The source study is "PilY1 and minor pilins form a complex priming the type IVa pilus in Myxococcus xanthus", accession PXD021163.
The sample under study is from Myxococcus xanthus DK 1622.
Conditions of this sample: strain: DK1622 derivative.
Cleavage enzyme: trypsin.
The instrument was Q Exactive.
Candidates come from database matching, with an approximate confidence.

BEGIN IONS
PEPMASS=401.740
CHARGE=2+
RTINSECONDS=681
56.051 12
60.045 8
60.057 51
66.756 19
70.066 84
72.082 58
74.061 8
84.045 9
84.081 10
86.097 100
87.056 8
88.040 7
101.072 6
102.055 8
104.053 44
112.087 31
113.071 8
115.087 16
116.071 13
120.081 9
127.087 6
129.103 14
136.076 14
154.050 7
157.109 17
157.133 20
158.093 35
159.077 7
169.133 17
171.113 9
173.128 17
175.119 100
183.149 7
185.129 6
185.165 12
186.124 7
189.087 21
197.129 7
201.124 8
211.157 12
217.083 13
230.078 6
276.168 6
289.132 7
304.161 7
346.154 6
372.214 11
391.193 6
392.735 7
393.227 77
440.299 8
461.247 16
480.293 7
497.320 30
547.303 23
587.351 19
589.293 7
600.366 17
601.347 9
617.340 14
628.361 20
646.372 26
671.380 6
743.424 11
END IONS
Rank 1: RVALGMR
P(correct): 99%
Next best: none close
Modifications: none; Chemical formula: C33H63N13O8S; Monoisotopic mass: 801.4643 Da; Intensity explained: 54%; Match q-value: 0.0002; Organism: Myxococcus xanthus; Observed mass: 801.465 Da
Marked peaks: immonium V 72.082, immonium L/I 86.097, immonium M 104.053, immonium R-NH3 112.087, y1-H2O 157.109, int(AL-CO) 157.133, y1-NH3 158.093, int(VA) 171.113, y1 175.119, int(AL) 185.129, y2-NH3 289.132, y3-NH3 346.154, p-H2O++ 392.735, p-NH3++ 393.227, b4 440.299, b5-NH3 480.293, b5 497.320, y5 547.303, a6 600.366, b6 628.361, y6 646.372